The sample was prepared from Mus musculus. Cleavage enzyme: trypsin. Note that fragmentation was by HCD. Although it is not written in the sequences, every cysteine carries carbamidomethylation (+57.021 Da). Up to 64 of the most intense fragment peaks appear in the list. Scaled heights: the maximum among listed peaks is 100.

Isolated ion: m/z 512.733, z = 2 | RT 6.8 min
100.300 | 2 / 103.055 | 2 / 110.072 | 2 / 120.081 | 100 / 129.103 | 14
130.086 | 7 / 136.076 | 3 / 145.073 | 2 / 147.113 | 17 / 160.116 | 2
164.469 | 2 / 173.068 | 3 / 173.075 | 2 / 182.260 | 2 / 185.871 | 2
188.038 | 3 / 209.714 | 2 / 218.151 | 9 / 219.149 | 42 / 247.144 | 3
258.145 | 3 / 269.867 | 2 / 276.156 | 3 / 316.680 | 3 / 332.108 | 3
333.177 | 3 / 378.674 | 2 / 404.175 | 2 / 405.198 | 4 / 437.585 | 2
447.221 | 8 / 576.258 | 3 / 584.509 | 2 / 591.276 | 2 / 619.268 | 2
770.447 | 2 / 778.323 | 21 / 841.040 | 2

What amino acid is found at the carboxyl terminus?
Lysine (K)

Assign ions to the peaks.
147.113 is y(1) +K, 218.151 is y(2) +A, 333.177 is y(3) +D, 447.221 is y(4) +N, 576.258 is y(5) +E, 778.323 is y(7) +SD, 247.144 is b(2) +FV, 129.103 is y(1)-H2O, 130.086 is y(1)-NH3, 219.149 is a(2), 332.108 is SDE internal, 120.081 is Imm-F

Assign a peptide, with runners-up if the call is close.
FVSDENDAK
Confidence: 99%

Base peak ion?
At m/z 120.081 the ion is Imm-F, which denotes the immonium ion of phenylalanine.

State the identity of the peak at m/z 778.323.
m/z 778.323, ion y(7), the last 7 residues (SDENDAK), charge 1+.

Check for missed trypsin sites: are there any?
No site was missed.

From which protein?
ATP-dependent RNA helicase DDX39A (Ddx39a, Q8VDW0), residues 389 to 397 (not unique: other genes encoding it, 1).